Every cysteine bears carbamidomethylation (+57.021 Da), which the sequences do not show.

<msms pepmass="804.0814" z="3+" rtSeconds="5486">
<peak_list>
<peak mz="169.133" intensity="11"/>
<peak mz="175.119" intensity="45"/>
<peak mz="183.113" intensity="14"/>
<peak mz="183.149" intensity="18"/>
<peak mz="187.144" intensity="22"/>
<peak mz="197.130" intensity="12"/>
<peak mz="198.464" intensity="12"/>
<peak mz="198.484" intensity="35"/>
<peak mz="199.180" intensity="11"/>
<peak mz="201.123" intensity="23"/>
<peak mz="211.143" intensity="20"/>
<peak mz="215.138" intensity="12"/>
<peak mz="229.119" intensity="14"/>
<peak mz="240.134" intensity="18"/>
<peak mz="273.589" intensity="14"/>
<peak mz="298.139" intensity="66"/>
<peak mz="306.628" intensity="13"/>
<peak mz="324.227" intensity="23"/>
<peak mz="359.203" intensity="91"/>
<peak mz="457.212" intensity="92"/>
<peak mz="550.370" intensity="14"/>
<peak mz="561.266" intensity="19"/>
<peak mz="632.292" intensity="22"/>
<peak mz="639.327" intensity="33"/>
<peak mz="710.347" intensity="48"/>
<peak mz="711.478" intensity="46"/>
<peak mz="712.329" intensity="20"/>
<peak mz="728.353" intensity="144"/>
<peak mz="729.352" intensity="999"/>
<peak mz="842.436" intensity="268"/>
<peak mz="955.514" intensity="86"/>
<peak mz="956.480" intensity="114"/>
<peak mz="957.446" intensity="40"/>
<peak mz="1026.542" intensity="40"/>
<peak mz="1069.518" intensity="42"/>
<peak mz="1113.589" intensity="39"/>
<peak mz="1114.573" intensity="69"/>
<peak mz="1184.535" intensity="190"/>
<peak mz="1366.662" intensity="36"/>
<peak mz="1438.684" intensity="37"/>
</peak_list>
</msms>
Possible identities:
#1 VGTVQDQPMLDLSAILPASDSPR | firm
Modified residues: none | Chemical formula: C103H172N28O36S | Mass error: +0.6 ppm | Matched intensity: 75% | Bonds covered: 11 of 22 | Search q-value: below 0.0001 | From protein: DEAD/DEAH box helicase (SMACR_01134, A0A8S8ZM46) | Taxon: Sordaria macrospora | Neutral mass: 2409.222 Da | Residues whose order the peaks leave open: V1-Q7, P8-L10, D11-L12, S19-D20, S21-P22
Peak assignments: 175.119: y1, 183.113: internal-TV-H2O, 183.149: internal-LP-CO, 201.123: internal-TV, 211.143: internal-LP, 229.119: internal-LD, 240.134: b3-H2O, 324.227: internal-ILP, 359.203: y3, 457.212: internal-PMLD, 561.266: y5, 632.292: y6, 710.347: b7-H2O, 712.329: y7-NH3, 728.353: b7, 729.352: y7, 842.436: y8, 955.514: y9, 1026.542: y10, 1069.518: b10, 1113.589: y11, 1366.662: b13-H2O, 1438.684: b14-NH3

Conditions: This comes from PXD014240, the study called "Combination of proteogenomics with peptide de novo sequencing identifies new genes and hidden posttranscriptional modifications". Sampled organism(s): Sordaria macrospora. Recorded for this sample: strain: R19027 (wild type); genotype: wild type; genome: PRJNA391581; material: mycelium; time: 7 days; medium: BMM liquid medium; method: trypsin digestion, pH 8. Protein cleavage by trypsin.